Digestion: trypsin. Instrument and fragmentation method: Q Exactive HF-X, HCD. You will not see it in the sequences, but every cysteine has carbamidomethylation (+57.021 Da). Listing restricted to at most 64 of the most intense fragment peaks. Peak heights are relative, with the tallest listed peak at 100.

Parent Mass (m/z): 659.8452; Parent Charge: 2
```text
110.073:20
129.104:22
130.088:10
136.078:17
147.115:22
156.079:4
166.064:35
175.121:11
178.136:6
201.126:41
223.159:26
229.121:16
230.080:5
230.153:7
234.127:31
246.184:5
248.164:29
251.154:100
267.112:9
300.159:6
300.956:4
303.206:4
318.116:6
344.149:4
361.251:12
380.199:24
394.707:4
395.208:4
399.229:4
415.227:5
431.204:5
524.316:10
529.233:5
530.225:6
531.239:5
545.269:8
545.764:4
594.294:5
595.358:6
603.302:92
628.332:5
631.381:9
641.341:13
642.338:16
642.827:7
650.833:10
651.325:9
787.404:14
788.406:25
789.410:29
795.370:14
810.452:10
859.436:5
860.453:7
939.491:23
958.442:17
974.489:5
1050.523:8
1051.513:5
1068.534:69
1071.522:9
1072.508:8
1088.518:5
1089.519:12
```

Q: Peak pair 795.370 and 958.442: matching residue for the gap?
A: Gap of 163.072 observed, consistent with residue mass 163.063 for tyrosine (Y).

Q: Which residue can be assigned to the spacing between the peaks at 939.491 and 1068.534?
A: They sit 129.043 apart, and that matches glutamate (E) (residue mass 129.043).

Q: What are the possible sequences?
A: LHEETNAYLTK - confident, 99%

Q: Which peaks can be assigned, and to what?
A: {"110.073": "imm. H", "129.104": "y1-H2O", "130.088": "y1-NH3", "136.078": "imm. Y", "147.115": "y1", "223.159": "a2", "230.153": "y2-H2O", "248.164": "y2", "251.154": "b2", "267.112": "HE internal", "361.251": "y3", "380.199": "b3", "524.316": "y4", "594.294": "y10-H2O++", "595.358": "y5", "603.302": "y10++", "650.833": "p-H2O++", "651.325": "p-NH3++", "795.370": "b7", "810.452": "y7", "939.491": "y8", "958.442": "b8", "1050.523": "y9-H2O", "1051.513": "y9-NH3", "1068.534": "y9", "1071.522": "b9"}

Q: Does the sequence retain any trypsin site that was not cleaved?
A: There are none.

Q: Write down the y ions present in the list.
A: y1, y2, y3, y4, y5, y7, y8, y9 and y10.

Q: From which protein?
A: Universal stress protein (MX635_02815, A0AAW8RCI8, Carnobacterium divergens), residues 58 to 68; number of other genes with the same peptide: 1.